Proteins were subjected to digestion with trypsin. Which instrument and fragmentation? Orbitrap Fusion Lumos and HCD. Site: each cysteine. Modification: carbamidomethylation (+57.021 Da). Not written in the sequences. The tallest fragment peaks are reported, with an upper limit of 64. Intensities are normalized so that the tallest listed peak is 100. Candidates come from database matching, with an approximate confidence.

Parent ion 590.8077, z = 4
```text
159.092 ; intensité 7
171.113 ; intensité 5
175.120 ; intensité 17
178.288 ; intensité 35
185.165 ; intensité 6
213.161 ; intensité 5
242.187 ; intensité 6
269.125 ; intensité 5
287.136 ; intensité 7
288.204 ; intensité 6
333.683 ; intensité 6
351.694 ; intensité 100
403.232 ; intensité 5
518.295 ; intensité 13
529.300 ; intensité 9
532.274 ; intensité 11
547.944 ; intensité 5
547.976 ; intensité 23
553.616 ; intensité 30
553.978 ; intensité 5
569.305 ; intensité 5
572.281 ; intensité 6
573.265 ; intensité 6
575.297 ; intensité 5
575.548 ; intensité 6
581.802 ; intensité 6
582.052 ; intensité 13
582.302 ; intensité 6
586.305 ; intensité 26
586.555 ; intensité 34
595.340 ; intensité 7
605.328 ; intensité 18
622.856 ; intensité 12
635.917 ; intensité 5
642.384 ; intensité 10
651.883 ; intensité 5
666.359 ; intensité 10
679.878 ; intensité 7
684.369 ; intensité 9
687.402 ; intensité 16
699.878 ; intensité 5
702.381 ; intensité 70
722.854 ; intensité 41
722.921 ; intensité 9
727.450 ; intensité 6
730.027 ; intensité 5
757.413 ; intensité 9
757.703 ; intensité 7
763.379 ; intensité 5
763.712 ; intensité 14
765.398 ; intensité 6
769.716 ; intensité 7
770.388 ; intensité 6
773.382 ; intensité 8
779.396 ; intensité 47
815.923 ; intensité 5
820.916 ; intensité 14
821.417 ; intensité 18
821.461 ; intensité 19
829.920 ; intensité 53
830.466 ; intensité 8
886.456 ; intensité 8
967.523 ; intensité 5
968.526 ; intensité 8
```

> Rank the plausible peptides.
KTDLALDEWDKEITPSTELR (almost certain, 99%)

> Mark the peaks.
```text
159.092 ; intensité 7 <imm W>
171.113 ; intensité 5 <unassigned>
175.120 ; intensité 17 <y1>
178.288 ; intensité 35 <unassigned>
185.165 ; intensité 6 <unassigned>
213.161 ; intensité 5 <unassigned>
242.187 ; intensité 6 <unassigned>
269.125 ; intensité 5 <unassigned>
287.136 ; intensité 7 <unassigned>
288.204 ; intensité 6 <y2>
333.683 ; intensité 6 <unassigned>
351.694 ; intensité 100 <y6++>
403.232 ; intensité 5 <unassigned>
518.295 ; intensité 13 <y4>
529.300 ; intensité 9 <b5>
532.274 ; intensité 11 <unassigned>
547.944 ; intensité 5 <unassigned>
547.976 ; intensité 23 <unassigned>
553.616 ; intensité 30 <b14+++>
553.978 ; intensité 5 <unassigned>
569.305 ; intensité 5 <unassigned>
572.281 ; intensité 6 <unassigned>
573.265 ; intensité 6 <unassigned>
575.297 ; intensité 5 <unassigned>
575.548 ; intensité 6 <unassigned>
581.802 ; intensité 6 <unassigned>
582.052 ; intensité 13 <unassigned>
582.302 ; intensité 6 <unassigned>
586.305 ; intensité 26 <prec-H2O++++>
586.555 ; intensité 34 <prec-NH3++++>
595.340 ; intensité 7 <unassigned>
605.328 ; intensité 18 <y5>
622.856 ; intensité 12 <unassigned>
635.917 ; intensité 5 <unassigned>
642.384 ; intensité 10 <b6>
651.883 ; intensité 5 <unassigned>
666.359 ; intensité 10 <unassigned>
679.878 ; intensité 7 <unassigned>
684.369 ; intensité 9 <y6-H2O>
687.402 ; intensité 16 <unassigned>
699.878 ; intensité 5 <unassigned>
702.381 ; intensité 70 <y6>
722.854 ; intensité 41 <b12++>
722.921 ; intensité 9 <unassigned>
727.450 ; intensité 6 <unassigned>
730.027 ; intensité 5 <unassigned>
757.413 ; intensité 9 <b7>
757.703 ; intensité 7 <unassigned>
763.379 ; intensité 5 <unassigned>
763.712 ; intensité 14 <unassigned>
765.398 ; intensité 6 <unassigned>
769.716 ; intensité 7 <unassigned>
770.388 ; intensité 6 <b13-H2O++>
773.382 ; intensité 8 <unassigned>
779.396 ; intensité 47 <b13++>
815.923 ; intensité 5 <unassigned>
820.916 ; intensité 14 <b14-H2O++>
821.417 ; intensité 18 <b14-H2O++ M+1>
821.461 ; intensité 19 <unassigned>
829.920 ; intensité 53 <b14++>
830.466 ; intensité 8 <unassigned>
886.456 ; intensité 8 <b8>
967.523 ; intensité 5 <unassigned>
968.526 ; intensité 8 <unassigned>
```

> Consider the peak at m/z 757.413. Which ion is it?
What appears at m/z 757.413 is b7, namely the first 7 residues (KTDLALD), charge 1+.